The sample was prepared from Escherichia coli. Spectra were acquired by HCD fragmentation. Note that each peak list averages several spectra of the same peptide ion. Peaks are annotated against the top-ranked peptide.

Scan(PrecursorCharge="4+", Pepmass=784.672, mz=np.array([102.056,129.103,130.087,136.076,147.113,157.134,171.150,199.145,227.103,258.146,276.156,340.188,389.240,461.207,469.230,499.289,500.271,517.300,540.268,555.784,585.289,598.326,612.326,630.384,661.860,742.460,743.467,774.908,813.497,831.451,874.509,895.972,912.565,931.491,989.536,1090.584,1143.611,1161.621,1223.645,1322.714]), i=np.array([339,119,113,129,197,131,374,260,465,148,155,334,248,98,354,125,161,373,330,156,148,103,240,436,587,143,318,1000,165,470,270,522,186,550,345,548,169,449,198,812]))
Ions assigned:
147.113,y1
276.156,y2
389.240,y3
517.300,y4
630.384,y5
743.467,y6
874.509,y7
989.536,y8
1090.584,y9
1161.621,y10
199.145,b2
585.289,b5
555.784,b9^2
1223.645,b10
612.326,b10^2
1322.714,b11
661.860,b11^2
774.908,b13^2
831.451,b14^2
895.972,b15^2
931.491,b16^2
129.103,y1-H2O
130.087,y1-NH3
258.146,y2-H2O
499.289,y4-H2O
500.271,y4-NH3
1143.611,y10-H2O
171.150,a2
227.103,int(PE)
340.188,int(PEI)
461.207,int(TDML)
469.230,int(PEIE)
540.268,int(PEIEA)
102.056,immonium E
136.076,immonium Y
Sequence: VVEQEKPHYIVPEIEAIATDMLIQLEK
Posterior probability: 0.99
Mods: none; Matched intensity: 94%; Bonds covered: 19 of 26; Residues whose order the peaks leave open: E3-E5, K6-Y9, P12-E13